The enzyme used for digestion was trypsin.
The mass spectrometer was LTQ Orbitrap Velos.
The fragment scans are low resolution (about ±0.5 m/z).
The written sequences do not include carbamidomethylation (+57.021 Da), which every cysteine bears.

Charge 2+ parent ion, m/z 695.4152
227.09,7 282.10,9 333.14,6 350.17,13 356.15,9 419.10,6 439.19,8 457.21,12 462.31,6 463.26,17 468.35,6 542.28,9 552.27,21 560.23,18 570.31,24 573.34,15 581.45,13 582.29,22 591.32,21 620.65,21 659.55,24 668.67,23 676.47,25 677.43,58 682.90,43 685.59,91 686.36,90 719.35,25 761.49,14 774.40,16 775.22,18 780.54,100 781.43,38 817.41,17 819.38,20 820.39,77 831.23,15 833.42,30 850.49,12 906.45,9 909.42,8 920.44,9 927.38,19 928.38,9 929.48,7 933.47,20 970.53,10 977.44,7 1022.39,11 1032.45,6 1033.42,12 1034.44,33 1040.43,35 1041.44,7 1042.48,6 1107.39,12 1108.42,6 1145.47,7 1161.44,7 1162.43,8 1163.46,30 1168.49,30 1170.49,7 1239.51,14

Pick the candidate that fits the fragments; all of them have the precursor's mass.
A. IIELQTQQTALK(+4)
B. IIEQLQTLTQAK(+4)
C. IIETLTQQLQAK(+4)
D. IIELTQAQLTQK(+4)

C, that is, IIETLTQQLQAK(+4). Matched fragment ions of the b and y series: 6 for A, 11 for B, 17 for C and 8 for D.

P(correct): 0.99
Ion assignments: 820.39: y7 | 1040.43: b9 | 1034.44: y9 | 1168.49: b10 | 1163.46: y10 | 719.35: y6 | 570.31: b5 | 582.29: y10(2+) | 552.27: b5-18 | 591.32: y5 | 933.47: y8 | 927.38: b8 | 463.26: y4 | 573.34: y5-18 or y10-18(2+) | 1239.51: b11 | 350.17: y3 | 457.21: b4 | 1022.39: b9-18 | 928.38: b8+i | 542.28: a5 | 356.15: b3 | 909.42: b8-18 | 439.19: b4-18 | 227.09: b2 | 1041.44: b9+i | 1145.47: y10-18 | 333.14: y3-17